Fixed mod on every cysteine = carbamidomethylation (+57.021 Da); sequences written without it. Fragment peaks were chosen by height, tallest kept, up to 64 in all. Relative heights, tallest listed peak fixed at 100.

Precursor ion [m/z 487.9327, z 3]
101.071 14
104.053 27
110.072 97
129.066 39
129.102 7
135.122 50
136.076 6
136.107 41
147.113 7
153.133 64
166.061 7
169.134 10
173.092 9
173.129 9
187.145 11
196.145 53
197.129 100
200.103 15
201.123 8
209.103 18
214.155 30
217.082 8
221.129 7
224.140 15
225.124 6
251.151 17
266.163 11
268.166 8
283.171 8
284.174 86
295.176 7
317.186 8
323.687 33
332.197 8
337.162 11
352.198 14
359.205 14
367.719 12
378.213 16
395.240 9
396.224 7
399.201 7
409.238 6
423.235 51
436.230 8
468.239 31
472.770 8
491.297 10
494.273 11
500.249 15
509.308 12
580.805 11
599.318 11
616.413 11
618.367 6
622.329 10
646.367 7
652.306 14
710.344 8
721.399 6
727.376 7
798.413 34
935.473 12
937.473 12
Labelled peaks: y1 (153.133) | y2 (284.174) | y3 (399.201) | y3(2+) (200.103) | y4 (500.249) | y5 (599.318) | y6 (727.376) | y7 (798.413) | y8 (935.473) | y8(2+) (468.239) | y1-18 (135.122) | y1-17 (136.107) | y2-18 (266.163) | y6-17 (710.344) | b2-18 (224.140) | b2-17 (225.124) | b3-18 (295.176) | b4-18 (396.224) | b5-18 (509.308) | b6-18 (646.367) | b6-18(2+) (323.687) | b7-18(2+) (359.205) | b8-18(2+) (423.235) | b9-18(2+) (472.770) | b11-18(2+) (580.805) | a1 (101.071) | a2 (214.155) | int AT (173.092) | int VT-28 (173.129) | int VT (201.123) | int HA (209.103) | int TD (217.082) | int LH (251.151) | int HAQ (337.162) | int TLH (352.198) | int HAQV (436.230) | M immonium (104.053) | H immonium (110.072)
Sequence: QIATLHAQVTDMK[Label:13C(6)]
Estimated confidence: near certain, 99%
Modified residues: a heavy SILAC label on K13 | Bond coverage: 8 of 12 | Protein's organism: Mus musculus

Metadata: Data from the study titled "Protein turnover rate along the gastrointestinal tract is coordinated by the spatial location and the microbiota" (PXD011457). This sample is of Mus musculus origin. enzyme=trypsin. Dissociation method: HCD.